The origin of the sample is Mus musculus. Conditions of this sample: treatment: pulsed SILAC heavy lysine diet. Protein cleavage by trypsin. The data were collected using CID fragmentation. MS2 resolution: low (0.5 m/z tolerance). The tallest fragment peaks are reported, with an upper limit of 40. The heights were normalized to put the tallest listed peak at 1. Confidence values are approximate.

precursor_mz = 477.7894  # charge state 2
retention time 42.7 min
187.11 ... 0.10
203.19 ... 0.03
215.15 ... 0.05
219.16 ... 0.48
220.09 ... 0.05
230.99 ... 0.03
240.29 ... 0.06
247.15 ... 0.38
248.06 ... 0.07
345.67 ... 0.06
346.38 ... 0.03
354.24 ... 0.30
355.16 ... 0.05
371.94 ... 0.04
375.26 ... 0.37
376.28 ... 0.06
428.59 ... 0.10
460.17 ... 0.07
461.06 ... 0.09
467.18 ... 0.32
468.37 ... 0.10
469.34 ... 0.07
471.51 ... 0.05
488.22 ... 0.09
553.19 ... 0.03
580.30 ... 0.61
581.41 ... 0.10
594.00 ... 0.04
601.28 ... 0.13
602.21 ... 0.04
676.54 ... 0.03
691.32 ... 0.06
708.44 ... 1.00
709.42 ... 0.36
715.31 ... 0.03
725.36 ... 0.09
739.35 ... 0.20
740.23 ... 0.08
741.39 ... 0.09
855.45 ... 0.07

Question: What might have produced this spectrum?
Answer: VFQILNSK[Label:13C(6)]
How sure: confident, 99%

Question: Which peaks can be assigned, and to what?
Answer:
  240.29 y2
  354.24 y3
  467.18 y4
  580.30 y5
  708.44 y6
  855.45 y7
  428.59 y7++
  247.15 b2
  375.26 b3
  488.22 b4
  601.28 b5
  715.31 b6
  691.32 y6-NH3
  219.16 a2
  460.17 a4
  355.16 y3 13C
  376.28 b3 13C
  468.37 y4 13C
  581.41 y5 13C
  602.21 b5 13C
  709.42 y6 13C

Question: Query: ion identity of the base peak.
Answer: The ion observed at m/z 708.44 is y6. It represents the last 6 residues (QILNSK), charge 1+.

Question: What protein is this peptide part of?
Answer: Fatty acyl-CoA reductase 2 (Far2, Q7TNT2), residues 56 to 63.